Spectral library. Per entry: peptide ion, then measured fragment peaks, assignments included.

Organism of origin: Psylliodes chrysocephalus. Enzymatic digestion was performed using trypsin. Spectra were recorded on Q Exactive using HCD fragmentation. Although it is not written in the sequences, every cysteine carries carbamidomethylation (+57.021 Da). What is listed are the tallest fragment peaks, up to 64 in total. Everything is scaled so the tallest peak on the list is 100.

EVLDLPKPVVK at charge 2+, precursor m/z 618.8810
86.097	61	immonium L/I
102.056	8	a1
105.066	20	?
110.072	38	?
120.081	17	?
129.066	7	?
129.102	33	y1-H2O
130.087	16	y1-NH3
136.076	32	?
147.076	11	?
147.113	47	y1
157.061	9	?
175.071	7	?
175.118	23	?
183.113	20	?
199.180	11	?
201.123	100	a2
211.108	16	b2-H2O
213.032	8	?
215.139	17	?
220.075	8	?
223.156	21	?
226.155	25	int(PK)
229.118	100	b2
233.165	13	?
243.134	11	?
244.166	44	?
246.182	17	y2
248.069	15	?
248.160	11	?
251.150	18	?
261.159	8	?
272.087	17	?
288.203	43	?
290.097	15	?
324.192	14	b3-H2O
342.201	13	b3
360.122	19	?
379.730	9	?
390.771	16	y7++
398.219	13	?
422.277	9	int(PKPV)
439.218	19	b4-H2O
442.303	37	y4
457.228	28	b4
479.741	18	?
488.746	24	?
504.825	51	y9++
521.345	19	int(PKPVV)
544.770	8	?
600.345	9	?
601.322	11	?
609.885	25	?
610.379	11	?
661.400	10	?
667.449	86	y6
738.380	12	?
758.455	46	?
780.538	23	y7
839.424	21	?
887.477	7	?
895.562	36	y8
985.529	13	?
1008.642	36	y9
Confidence: almost certain